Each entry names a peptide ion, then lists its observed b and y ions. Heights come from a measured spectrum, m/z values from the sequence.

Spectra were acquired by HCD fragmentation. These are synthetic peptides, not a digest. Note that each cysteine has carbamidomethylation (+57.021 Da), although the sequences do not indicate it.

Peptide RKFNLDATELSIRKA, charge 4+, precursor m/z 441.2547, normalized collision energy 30
574.3671;100 y5+,
538.2802;30 b9++,
687.4512;30 y6+,
487.3351;29 y4+,
552.3064;25 y10++,
387.7165;19 b6++,
344.2292;18 y6++,
473.7589;17 b8++,
287.6872;16 y5++,
459.2744;15 y8++,
494.7929;15 y9++,
374.2510;14 y3+,
423.2350;13 b7++,
546.3147;12 b4+,
432.2718;9 b3+,
816.4938;8 y7+,
608.8484;6 y11++,
774.4257;6 b6+,
218.1499;5 y2+,
408.7505;5 y7++,
244.1712;4 y4++,
285.2033;4 b2+,
330.2030;4 b5++,
594.8222;3 b10++,
659.3987;3 b5+,
845.4628;3 b7+,
917.5414;3 y8+,
1075.5531;3 b9+,
273.6610;2 b4++,
425.8946;2 b11+++,
946.5105;2 b8+,
216.6395;1 b3++

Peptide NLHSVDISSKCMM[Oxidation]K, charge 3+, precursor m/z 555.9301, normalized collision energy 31
719.8280;100 y12++,
666.3206;72 b6+,
651.2985;61 y11++,
500.7349;56 y8++,
147.1128;53 y1+,
365.1932;33 b3+,
800.3463;26 y6+,
887.3784;26 y7+,
444.1928;24 y7++,
228.1343;19 b2+,
585.2194;19 y4+,
779.4046;18 b7+,
713.3143;16 y5+,
294.1482;13 y2+,
400.6768;12 y6++,
558.2483;11 y9++,
607.7825;10 y10++,
866.4366;10 b8+,
333.6639;9 b6++,
452.2252;8 b4+,
1115.4894;8 y9+,
621.3008;7 b11++,
1000.4624;7 y8+,
357.1608;5 y5++,
686.8210;5 b12++

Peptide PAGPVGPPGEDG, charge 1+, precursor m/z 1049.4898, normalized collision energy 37
571.2358;100 y6+,
474.1831;54 y5+,
226.1186;29 b3+,
628.2573;16 y7+,
323.1714;10 b4+,
479.2613;9 b6+,
169.0972;6 b2+,
422.2398;5 b5+,
576.3140;5 b7+,
191.0663;3 y2+,
377.1303;2 y4+,
824.3785;2 y9+,
881.4000;2 y10+,
320.1089;1 y3+

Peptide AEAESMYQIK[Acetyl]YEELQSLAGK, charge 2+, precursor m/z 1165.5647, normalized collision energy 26
1307.6842;100 y11+,
1137.5786;68 y10+,
1193.5507;51 b10+,
1420.7682;45 y12+,
275.1714;36 y3+,
475.2875;32 y5+,
1023.4452;30 b9+,
974.5153;28 y9+,
401.1667;16 b4+,
201.0870;15 b2+,
782.3026;15 b7+,
845.4727;15 y8+,
1548.8268;15 y13+,
910.3611;14 b8+,
204.1343;12 y2+,
603.3461;12 y6+,
1711.8901;11 y14+,
619.2392;10 b6+,
716.4301;10 y7+,
272.1241;9 b3+

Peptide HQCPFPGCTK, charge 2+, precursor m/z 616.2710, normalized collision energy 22
266.1248;100 b2+,
966.4172;98 y8+,
547.7415;69 y9++,
806.3865;65 y7+,
562.2654;51 y5+,
426.1554;33 b3+,
670.2766;33 b5+,
1094.4757;15 y9+,
248.1605;10 y2+,
465.2126;9 y4+,
147.1128;8 y1+,
984.3815;7 b8+,
403.6969;5 y7++,
1085.4292;5 b9+,
709.3338;4 y6+

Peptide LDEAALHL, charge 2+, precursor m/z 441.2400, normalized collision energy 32
269.1608;100 y2+,
768.3887;35 y7+,
229.1183;32 b2+,
653.3617;21 y6+,
382.2449;17 y3+,
524.3191;17 y5+,
453.2820;15 y4+,
500.2351;6 b5+,
750.3781;5 b7+,
358.1609;4 b3+,
132.1019;2 y1+,
227.1446;1 y4++,
429.1980;1 b4+

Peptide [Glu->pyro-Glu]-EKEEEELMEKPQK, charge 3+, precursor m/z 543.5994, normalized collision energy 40
372.2242;100 y3+,
240.1343;40 b2+,
760.4022;22 y6+,
500.3191;19 y4+,
369.1768;18 b3+,
629.3617;18 y5+,
498.2195;14 b4+,
627.2620;12 b5+,
147.1128;11 y1+,
756.3046;10 b6+,
275.1714;7 y2+,
873.4863;6 y7+,
380.7047;4 y6++,
435.1980;4 b7++,
869.3887;3 b7+,
437.2468;2 y7++,
566.2894;1 y9++,
695.3320;1 y11++,
1002.5289;1 y8+

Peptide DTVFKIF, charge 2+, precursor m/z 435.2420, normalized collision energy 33
554.3337;100 y4+,
217.0819;90 b2+,
166.0863;65 y1+,
407.2653;65 y3+,
279.1703;35 y2+,
653.4021;29 y5+,
316.1503;12 b3+

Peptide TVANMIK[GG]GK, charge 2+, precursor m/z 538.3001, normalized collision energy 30
875.4767;100 y7+,
201.1234;50 b2+,
446.2722;32 y3+,
804.4396;28 y6+,
559.3562;23 y4+,
690.3967;19 y5+,
204.1343;11 y2+,
147.1128;9 y1+,
272.1605;7 b3+,
386.2034;4 b4+,
438.2420;4 y7++,
487.7762;2 y8++,
517.2439;2 b5+,
345.7020;1 y5++,
402.7234;1 y6++,
929.4873;1 b8+,
974.5452;1 y8+

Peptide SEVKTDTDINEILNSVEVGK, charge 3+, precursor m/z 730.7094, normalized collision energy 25
845.4727;100 y8+,
616.7857;64 b11++,
732.3887;63 y7+,
1232.5641;39 b11+,
876.3945;36 b8+,
958.5568;34 y9+,
989.4786;34 b9+,
552.2644;25 b10++,
204.1343;19 y2+,
618.3457;17 y6+,
217.0819;13 b2+,
1087.5994;12 y10+,
1103.5215;12 b10+,
303.2027;11 y3+,
432.2453;11 y4+,
673.3277;11 b12++,
1345.6482;11 b12+,
531.3137;8 y5+,
830.4072;7 b15++,
1201.6423;7 y11+,
438.7009;6 b8++,
660.3199;6 b6+,
495.2429;5 b9++,
316.1503;4 b3+,
423.2400;4 y8++,
729.8698;4 b13++,
147.1128;3 y1+,
479.7820;3 y9++,
761.3676;3 b7+,
944.4627;3 b17++,
444.2453;2 b4+,
545.2930;2 b5+,
601.3248;2 y11++,
786.8912;2 b14++,
1458.7322;2 b13+,
993.9969;1 b18++

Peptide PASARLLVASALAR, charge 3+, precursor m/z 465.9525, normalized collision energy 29
649.8988;100 y13++,
614.3802;87 y12++,
355.2214;25 b7++,
588.3464;25 y6+,
517.3093;21 y5+,
404.7556;15 b8++,
169.0972;13 b2+,
430.2773;9 y4+,
709.4355;9 b7+,
359.2401;8 y3+,
440.2742;7 b9++,
687.4148;7 y7+,
298.6794;6 b6++,
175.1190;5 y1+,
570.8642;5 y11++,
808.5040;4 b8+,
246.1561;3 y2+,
242.1373;2 b5++,
259.1583;2 y5++,
294.6768;2 y6++,
483.7902;2 b10++,
596.3515;2 b6+,
879.5411;2 b9+,
256.1292;1 b3+,
535.3456;1 y10++

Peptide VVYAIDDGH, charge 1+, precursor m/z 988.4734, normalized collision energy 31
443.1521;100 y4+,
433.2445;65 b4+,
156.0768;62 y1+,
362.2074;62 b3+,
213.0982;59 y2+,
790.3366;58 y7+,
328.1252;57 y3+,
556.2361;56 y5+,
627.2733;44 y6+,
199.1441;26 b2+,
546.3286;10 b5+,
661.3555;5 b6+,
833.4039;5 b8+,
889.4050;5 y8+